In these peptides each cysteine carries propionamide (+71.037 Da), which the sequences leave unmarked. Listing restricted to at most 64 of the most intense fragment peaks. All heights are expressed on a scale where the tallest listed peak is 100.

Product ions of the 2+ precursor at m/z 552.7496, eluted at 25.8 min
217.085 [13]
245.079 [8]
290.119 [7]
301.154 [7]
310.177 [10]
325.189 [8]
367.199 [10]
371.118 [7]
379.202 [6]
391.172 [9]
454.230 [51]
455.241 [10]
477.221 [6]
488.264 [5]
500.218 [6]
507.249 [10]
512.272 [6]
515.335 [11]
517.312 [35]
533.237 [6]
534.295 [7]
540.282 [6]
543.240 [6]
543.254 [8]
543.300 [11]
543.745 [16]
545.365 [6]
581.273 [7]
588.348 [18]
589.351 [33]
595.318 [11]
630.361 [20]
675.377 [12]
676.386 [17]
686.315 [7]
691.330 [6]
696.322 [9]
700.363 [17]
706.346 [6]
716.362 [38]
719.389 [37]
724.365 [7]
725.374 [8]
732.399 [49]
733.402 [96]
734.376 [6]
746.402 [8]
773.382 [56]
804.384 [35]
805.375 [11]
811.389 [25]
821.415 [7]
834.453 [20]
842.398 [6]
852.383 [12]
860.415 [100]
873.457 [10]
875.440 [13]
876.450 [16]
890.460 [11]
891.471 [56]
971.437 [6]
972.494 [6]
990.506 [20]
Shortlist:
1. DESGYVSGYK, probability 0.99
Monoisotopic mass: 1103.4771 Da; Intensity explained: 29%; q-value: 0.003; Protein: Tubulin polymerization-promoting protein (TPPP, O94811); Protein positions: 197-206; Observed mass: 1103.485 Da; Cleavage: one end was not made by the enzyme
Assigned peaks: 860.42 [y8], 773.38 [y7], 454.23 [y4], 716.36 [y6], 543.75 [precursor-H2O^2], 217.09 [a2], 367.20 [y3], 310.18 [y2], 245.08 [b2], 371.12 [b4-H2O], 842.40 [y8-H2O], 971.44 [y9-H2O]

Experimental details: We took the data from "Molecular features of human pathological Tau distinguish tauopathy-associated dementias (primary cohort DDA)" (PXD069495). Sample origin: Homo sapiens. The sample: material: cerebral cortex; clinical group: Alzheimer disease; extract: sarkosyl-insoluble fraction. Enzyme: trypsin. The instrument used was timsTOF Pro.